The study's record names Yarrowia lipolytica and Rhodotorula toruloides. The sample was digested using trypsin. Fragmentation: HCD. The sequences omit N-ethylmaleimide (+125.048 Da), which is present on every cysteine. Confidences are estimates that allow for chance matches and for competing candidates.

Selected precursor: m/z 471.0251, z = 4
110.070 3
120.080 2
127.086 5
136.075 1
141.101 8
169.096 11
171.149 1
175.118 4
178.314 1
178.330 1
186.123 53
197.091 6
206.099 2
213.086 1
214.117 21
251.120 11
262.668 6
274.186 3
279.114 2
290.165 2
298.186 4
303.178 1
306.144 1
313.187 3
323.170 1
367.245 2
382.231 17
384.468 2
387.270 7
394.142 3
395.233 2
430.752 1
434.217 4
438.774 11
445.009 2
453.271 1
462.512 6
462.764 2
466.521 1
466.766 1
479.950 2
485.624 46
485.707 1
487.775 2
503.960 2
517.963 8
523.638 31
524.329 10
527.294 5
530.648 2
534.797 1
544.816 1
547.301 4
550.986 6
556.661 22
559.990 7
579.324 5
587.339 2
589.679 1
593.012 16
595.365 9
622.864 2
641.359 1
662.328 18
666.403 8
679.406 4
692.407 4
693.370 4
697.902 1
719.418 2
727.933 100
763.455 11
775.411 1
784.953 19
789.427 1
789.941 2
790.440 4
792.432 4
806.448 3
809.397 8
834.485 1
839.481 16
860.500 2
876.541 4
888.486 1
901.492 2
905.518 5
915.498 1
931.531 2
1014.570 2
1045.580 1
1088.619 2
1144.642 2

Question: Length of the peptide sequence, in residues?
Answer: The peptide is 17 residues long.

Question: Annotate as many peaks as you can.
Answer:
175.12,y1
274.19,y2
387.27,y3
524.33,y4
262.67,y4++
595.37,y5
298.19,y5++
666.40,y6
763.46,y7
382.23,y7++
876.54,y8
438.77,y8++
1088.62,y10
544.82,y10++
622.86,y11++
679.41,y12++
453.27,y12+++
727.93,y13++
485.62,y13+++
784.95,y14++
523.64,y14+++
834.49,y15++
556.66,y15+++
589.68,y16+++
214.12,b2
313.19,b3
487.78,y9-NH3++
719.42,y13-NH3++
197.09,b2-NH3
186.12,a2
466.52,precursor-H2O++++
466.77,precursor-NH3++++
141.10,internal PA-CO
169.10,internal PA
213.09,internal PD
367.25,internal PLR
579.32,internal PLRPD
692.41,internal PLRPDL
110.07,H immonium

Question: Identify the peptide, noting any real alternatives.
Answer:
* NVVNPLRPDLPAAHIVR (0.99)
Further peaks fit a co-eluting peptide: MFDIMQR (2+, m/z 470.72): b2 279.11, y2 303.18, b3 394.14, y3 434.22, y4 547.30, y5 662.33, y6 809.40